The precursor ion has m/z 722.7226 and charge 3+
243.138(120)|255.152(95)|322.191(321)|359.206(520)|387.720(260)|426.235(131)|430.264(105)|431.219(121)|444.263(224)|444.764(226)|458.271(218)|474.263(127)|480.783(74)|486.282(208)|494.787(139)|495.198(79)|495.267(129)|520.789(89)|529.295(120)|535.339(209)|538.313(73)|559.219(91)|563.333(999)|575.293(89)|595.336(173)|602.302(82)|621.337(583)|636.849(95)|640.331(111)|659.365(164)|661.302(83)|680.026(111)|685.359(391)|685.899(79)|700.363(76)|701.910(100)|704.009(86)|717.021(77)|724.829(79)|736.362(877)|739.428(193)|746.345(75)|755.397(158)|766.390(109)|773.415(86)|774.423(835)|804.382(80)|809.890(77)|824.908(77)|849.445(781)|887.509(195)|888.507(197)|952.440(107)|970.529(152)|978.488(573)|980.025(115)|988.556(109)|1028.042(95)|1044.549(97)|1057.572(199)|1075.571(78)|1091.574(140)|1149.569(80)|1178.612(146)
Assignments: 359.206 -> y(3)+ | 458.271 -> y(4)+ | 621.337 -> y(5)+ | 736.362 -> y(6)+ | 849.445 -> y(7)+ | 978.488 -> y(8)+ | 1091.574 -> y(9)+ | 1178.612 -> y(10)+ | 640.331 -> y(11)++ | 322.191 -> b(3)+ | 563.333 -> b(5)+ | 774.423 -> b(7)+ | 387.720 -> b(7)++ | 887.509 -> b(8)+ | 444.263 -> b(8)++ | 988.556 -> b(9)+ | 494.787 -> b(9)++ | 1075.571 -> b(10)+ | 659.365 -> b(12)++ | 773.415 -> b(14)++ | 970.529 -> b(9)-H2O+ | 1057.572 -> b(10)-H2O+ | 529.295 -> b(10)-H2O++ | 535.339 -> a(5)+ | 426.235 -> internal PNIT | 444.764 -> b(8)++ isotope | 888.507 -> b(8)+ isotope
Possible peptides:
* IHAQLPNITSLELDYVSPR (confidence 0.99)
Matched intensity: 68%
Bonds covered: 12 of 18
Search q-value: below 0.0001
Precursor neutral mass: 2165.146 Da
Order not shown by the fragments: I1-A3, Q4-L5, P6-N7, S17-R19

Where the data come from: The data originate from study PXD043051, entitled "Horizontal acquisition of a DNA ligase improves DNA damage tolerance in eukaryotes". In terms of species, the sample is from Adineta vaga. Conditions of this sample: material: whole animal soluble protein extract. enzyme=trypsin. Spectra were acquired on timsTOF Pro.